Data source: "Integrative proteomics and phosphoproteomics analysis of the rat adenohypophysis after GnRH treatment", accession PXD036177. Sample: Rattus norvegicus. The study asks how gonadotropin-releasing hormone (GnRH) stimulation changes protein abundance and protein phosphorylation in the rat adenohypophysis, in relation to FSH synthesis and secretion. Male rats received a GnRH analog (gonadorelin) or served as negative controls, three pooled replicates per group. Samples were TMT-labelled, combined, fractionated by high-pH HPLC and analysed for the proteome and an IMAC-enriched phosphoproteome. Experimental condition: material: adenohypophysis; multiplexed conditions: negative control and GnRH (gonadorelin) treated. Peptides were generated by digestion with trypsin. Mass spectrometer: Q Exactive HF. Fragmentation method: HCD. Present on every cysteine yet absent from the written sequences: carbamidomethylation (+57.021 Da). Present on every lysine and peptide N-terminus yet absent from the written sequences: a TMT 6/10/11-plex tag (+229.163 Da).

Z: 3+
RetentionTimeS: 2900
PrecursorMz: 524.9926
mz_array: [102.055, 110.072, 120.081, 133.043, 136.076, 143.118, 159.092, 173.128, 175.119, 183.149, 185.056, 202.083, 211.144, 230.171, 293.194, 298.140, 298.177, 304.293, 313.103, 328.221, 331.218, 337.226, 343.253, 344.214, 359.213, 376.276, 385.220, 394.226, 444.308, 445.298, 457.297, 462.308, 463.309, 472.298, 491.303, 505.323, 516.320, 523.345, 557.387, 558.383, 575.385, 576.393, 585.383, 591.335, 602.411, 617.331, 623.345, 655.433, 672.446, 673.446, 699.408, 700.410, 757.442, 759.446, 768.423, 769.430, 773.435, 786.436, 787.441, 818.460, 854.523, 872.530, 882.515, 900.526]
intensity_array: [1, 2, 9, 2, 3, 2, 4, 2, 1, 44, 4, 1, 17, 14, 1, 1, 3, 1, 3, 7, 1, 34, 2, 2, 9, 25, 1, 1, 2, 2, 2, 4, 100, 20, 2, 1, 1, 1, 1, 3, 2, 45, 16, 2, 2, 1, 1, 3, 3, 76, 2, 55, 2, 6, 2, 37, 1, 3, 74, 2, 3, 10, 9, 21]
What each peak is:
376.276	y1 +K
463.309	y2 +S
576.393	y3 +L
673.446	y4 +P
337.226	y4++
359.213	b1 +E
472.298	b2 +L
585.383	b3 +L
700.410	b4 +D
787.441	b5 +S
900.526	b6 +L
445.298	y2-H2O
558.383	y3-H2O
655.433	y4-H2O
328.221	y4-H2O++
769.430	b5-H2O
882.515	b6-H2O
331.218	a1
444.308	a2
557.387	a3
759.446	a5
872.530	a6
183.149	int(LP-CO)
211.144	int(LP)
298.177	int(SLP)
102.055	immonium E
230.171	cleaved tag
Likeliest peptide: ELLDSLPLSK, firm, 99%
PTMs: only the fixed ones | Chemical formula: C66[13C]8H127N13[15N]2O21 | Calculated monoisotopic mass: 1571.9540 Da | Precursor error: +1.2 ppm | Matched intensity: 89% | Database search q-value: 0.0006 | From protein: CDC16 cell division cycle 16 homolog (S. cerevisiae) (Cdc16, Q4V884) | Location: 183-192 | Measured neutral mass: 1571.956 Da | Order taken from the database: none